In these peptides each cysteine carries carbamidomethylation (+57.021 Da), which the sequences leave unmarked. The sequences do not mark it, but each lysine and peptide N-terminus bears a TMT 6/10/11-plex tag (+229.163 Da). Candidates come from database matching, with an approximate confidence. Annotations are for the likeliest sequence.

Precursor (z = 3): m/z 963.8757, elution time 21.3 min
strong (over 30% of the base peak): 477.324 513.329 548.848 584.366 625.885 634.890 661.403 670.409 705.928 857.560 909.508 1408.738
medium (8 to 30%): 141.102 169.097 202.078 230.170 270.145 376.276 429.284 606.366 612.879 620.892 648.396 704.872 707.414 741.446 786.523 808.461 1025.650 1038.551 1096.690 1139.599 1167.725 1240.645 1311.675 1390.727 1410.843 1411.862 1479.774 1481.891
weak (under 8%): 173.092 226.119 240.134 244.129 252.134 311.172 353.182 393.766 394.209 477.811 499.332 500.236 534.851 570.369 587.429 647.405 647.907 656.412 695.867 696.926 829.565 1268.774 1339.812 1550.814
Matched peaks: y1 +K = 376.276, y2 +T = 477.324, y3 +E = 606.366, y4 +T = 707.414, y5 +T = 808.461, y6 +T = 909.508, y7 +E = 1038.551, y8 +T = 1139.599, y9 +T = 1240.645, y10 +A = 1311.675, y11 +P = 1408.738, y11^2 = 704.872, y12 +A = 1479.774, y13 +A = 1550.814, b1 +K = 587.429, b4 +GAA = 786.523, b4^2 = 393.766, b5 +A = 857.560, b5^2 = 429.284, b6^2 +P = 477.811, b7 +A = 1025.650, b7^2 = 513.329, b8 +A = 1096.690, b8^2 = 548.848, b9 +A = 1167.725, b9^2 = 584.366, b10 +T = 1268.774, b10^2 = 634.890, b11 +A = 1339.812, b11^2 = 670.409, b12 +A = 1410.843, b12^2 = 705.928, b13 +A = 1481.891, b13^2 = 741.446, y11-H2O = 1390.727, y11-H2O^2 = 695.867, b10-H2O^2 = 625.885, b11-H2O^2 = 661.403, b12-H2O^2 = 696.926, a5 = 829.565, int(AP-CO) = 141.102, int(AP) = 169.097, int(AT) = 173.092, int(AAT-H2O) = 226.119, int(AAP) = 240.134, int(AAT) = 244.129, int(PAT-H2O) = 252.134, int(PAT) = 270.145, int(AAAP) = 311.172, int(PATTE) = 500.236, intact tag = 230.170
Best candidate: KGAAAPAAATAAAPATTETTTETK (confidence 0.99)
Modifications: only the fixed ones; Chemical formula: C116[13C]12H216N29[15N]3O42; Mass error: -0.4 ppm; Share of listed intensity explained: 93%; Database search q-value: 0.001; Order not shown by the fragments: G2-A4

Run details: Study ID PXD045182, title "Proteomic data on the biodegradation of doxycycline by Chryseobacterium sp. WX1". Organism: Chryseobacterium sp. P567. Recorded for this sample: strain: WX1; material: cells; time: 24 h; medium: doxycycline degradation medium. Proteins were subjected to digestion with trypsin. Instrument used: Orbitrap Exploris 480. Fragmentation used: HCD.